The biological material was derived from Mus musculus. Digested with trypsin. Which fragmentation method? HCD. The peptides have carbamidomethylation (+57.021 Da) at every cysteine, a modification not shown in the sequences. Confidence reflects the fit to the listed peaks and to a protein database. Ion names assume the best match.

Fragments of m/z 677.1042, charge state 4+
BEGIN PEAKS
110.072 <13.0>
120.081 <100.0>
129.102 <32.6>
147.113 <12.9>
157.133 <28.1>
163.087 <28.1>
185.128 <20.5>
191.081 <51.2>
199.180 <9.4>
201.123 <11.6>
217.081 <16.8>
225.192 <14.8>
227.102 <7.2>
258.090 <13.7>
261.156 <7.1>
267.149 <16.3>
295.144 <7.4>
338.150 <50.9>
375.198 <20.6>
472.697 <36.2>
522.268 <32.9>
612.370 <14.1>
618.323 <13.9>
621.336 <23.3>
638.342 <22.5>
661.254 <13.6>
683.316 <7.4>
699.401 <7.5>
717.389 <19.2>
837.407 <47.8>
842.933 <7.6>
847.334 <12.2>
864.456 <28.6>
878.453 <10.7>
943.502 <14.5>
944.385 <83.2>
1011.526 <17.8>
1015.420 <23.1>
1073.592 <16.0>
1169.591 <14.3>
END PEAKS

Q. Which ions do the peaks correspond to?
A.
mz,ion
147.11,y1 +K
261.16,y2 +N
375.20,y3 +N
522.27,y4 +F
621.34,y5 +V
837.41,y7 +SE
612.37,b5
699.40,b6 +S
1073.59,b9 +FQV
842.93,b14²⁺
878.45,b15²⁺ +A
129.10,y1-H2O
120.08,b2-H2O²⁺

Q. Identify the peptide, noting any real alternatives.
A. KQLLESFQVKPCPEAISEVFNNK
Confidence in the match: very high

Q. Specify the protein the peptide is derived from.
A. CD9 antigen (Cd9, P40240), residues 168 to 190.

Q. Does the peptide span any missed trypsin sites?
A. 1 missed, following K1.

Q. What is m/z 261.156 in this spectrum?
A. The ion at m/z 261.156 is y2, corresponding to the last 2 residues (NK), charge 1+.